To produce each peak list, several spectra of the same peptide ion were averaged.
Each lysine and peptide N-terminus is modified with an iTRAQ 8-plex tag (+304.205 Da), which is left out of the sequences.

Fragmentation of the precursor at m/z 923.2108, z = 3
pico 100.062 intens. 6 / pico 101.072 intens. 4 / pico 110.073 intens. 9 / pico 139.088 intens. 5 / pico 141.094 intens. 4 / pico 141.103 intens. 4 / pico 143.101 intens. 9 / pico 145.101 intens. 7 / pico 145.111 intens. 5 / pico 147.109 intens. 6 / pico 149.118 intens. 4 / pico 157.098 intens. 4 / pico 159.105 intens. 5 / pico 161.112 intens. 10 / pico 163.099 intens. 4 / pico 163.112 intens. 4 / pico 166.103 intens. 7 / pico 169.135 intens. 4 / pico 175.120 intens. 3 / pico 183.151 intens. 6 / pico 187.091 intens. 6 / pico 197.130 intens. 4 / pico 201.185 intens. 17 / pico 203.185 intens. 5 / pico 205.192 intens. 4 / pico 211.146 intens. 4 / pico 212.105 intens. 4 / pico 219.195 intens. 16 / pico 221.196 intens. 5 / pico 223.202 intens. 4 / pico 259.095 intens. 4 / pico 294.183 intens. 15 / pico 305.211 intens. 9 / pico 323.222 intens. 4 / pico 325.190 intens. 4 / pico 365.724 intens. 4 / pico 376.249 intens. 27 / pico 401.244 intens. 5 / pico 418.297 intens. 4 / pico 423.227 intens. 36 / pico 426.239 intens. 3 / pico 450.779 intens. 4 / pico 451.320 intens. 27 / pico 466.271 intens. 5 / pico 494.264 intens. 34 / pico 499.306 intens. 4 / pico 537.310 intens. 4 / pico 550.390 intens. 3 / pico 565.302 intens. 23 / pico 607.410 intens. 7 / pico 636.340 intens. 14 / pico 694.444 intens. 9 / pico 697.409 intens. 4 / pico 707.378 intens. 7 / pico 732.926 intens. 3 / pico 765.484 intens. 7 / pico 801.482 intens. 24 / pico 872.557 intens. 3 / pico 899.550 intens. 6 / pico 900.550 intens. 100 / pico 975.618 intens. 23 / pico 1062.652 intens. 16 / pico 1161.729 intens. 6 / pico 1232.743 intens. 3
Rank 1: APSVAAVPPVEAAAAVSPLASGVK [99%]
Mods: only the fixed ones
Molecular formula: C111[13C]14H211N31[15N]2O36
Intensity explained: 59%
Bonds covered: 11 of 23
Protein match: DNA translocase FtsK (ftsK, P46889)
Position in protein: 533-556
Matched peaks: {"451.320": "y1", "550.390": "y2", "607.410": "y3", "694.444": "y4", "765.484": "y5", "975.618": "y7", "1062.652": "y8", "1161.729": "y9", "376.249": "b1", "801.482": "b6", "900.550": "b7", "872.557": "a7", "294.183": "int(VPP)", "423.227": "int(PPVE)", "426.239": "int(PSVAA)", "494.264": "int(PPVEA)", "565.302": "int(PPVEAA)", "305.211": "intact tag"}

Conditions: Sample: Escherichia coli. Fragmentation used: HCD.